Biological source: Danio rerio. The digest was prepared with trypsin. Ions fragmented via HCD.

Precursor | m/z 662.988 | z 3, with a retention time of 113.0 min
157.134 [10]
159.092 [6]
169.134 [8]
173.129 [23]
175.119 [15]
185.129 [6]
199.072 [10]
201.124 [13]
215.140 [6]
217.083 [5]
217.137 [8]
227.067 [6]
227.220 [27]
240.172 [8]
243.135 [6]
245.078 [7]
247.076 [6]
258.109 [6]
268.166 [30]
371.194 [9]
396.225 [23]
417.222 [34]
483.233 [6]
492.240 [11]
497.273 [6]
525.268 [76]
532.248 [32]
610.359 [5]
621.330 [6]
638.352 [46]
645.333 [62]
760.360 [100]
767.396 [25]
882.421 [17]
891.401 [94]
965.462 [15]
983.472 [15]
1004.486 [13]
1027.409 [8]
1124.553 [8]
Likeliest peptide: [Delta:H(2)C(2)]-LQQELEDTLMDLDNQR [0.90]
Monoisotopic mass: 1985.9364 Da | Matched intensity: 84% | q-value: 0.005 | Protein match: Myosin-11a isoform X1 (myh11a, A0A8M9QFE6) | Location: 1432-1447 | Neutral mass: 1985.942 Da | Order not shown by the fragments: L1-Q2, N14-Q15
Assigned peaks:
157.134 [10] "unassigned"
159.092 [6] "unassigned"
169.134 [8] "unassigned"
173.129 [23] "unassigned"
175.119 [15] "y1"
185.129 [6] "unassigned"
199.072 [10] "internal DT-H2O"
201.124 [13] "unassigned"
215.140 [6] "internal TL"
217.083 [5] "internal DT"
217.137 [8] "unassigned"
227.067 [6] "internal ED-H2O"
227.220 [27] "unassigned"
240.172 [8] "a2"
243.135 [6] "internal EL"
245.078 [7] "internal ED"
247.076 [6] "internal MD"
258.109 [6] "internal QE"
268.166 [30] "b2"
371.194 [9] "internal QEL"
396.225 [23] "b3"
417.222 [34] "y3"
483.233 [6] "unassigned"
492.240 [11] "unassigned"
497.273 [6] "a4"
525.268 [76] "b4"
532.248 [32] "y4"
610.359 [5] "a5"
621.330 [6] "b5-NH3"
638.352 [46] "b5"
645.333 [62] "y5"
760.360 [100] "y6"
767.396 [25] "b6"
882.421 [17] "b7"
891.401 [94] "y7"
965.462 [15] "b8-H2O"
983.472 [15] "b8"
1004.486 [13] "y8"
1027.409 [8] "unassigned"
1124.553 [8] "unassigned"